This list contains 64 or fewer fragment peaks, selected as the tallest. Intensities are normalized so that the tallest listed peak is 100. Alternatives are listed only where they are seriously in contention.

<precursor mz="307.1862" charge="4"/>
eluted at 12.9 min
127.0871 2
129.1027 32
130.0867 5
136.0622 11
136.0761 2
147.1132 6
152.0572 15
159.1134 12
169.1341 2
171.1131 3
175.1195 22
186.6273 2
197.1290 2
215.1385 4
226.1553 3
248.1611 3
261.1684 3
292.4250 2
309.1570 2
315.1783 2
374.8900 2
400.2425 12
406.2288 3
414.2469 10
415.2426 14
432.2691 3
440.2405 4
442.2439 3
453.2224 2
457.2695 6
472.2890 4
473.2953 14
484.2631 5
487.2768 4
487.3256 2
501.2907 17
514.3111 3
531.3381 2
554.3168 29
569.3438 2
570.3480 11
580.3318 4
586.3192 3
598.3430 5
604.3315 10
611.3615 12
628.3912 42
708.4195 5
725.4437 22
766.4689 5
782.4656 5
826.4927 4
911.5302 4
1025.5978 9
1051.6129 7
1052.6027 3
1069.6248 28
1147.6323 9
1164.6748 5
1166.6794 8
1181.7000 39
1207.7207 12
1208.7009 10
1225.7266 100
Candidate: RSRTPPVTRR
Confidence: 0.99
Next best: nothing close
Modified residues: none; Elemental formula: C50H92N22O14; Theoretical neutral mass: 1224.7163 Da; Order not shown by the fragments: S2-R3, T8-R9
Assignments: 175.12: y1+, 400.24: b3+, 415.24: y3-NH3+, 432.27: y3+, 442.24: int(SRTP), 473.30: a4+, 484.26: b4-NH3+, 501.29: b4+, 514.31: y4-NH3+, 531.34: y4+, 570.35: a5+, 580.33: b5-H2O+, 598.34: b5+, 611.36: y5-NH3+, 628.39: y5+, 708.42: y6-NH3+, 725.44: y6+, 826.49: y7+, 1051.61: b9+, 1052.60: y9-NH3+, 1069.62: y9+, 1225.73: prec+

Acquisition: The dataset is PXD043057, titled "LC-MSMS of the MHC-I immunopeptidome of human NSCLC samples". Material from Homo sapiens was analysed. The sample: material: lung tumor tissue; clinical group: non-small cell lung carcinoma; extract: MHC class I immunoprecipitation (W6/32), eluted peptides. These are peptides measured without any protease digest. Spectrometer: orbitrap.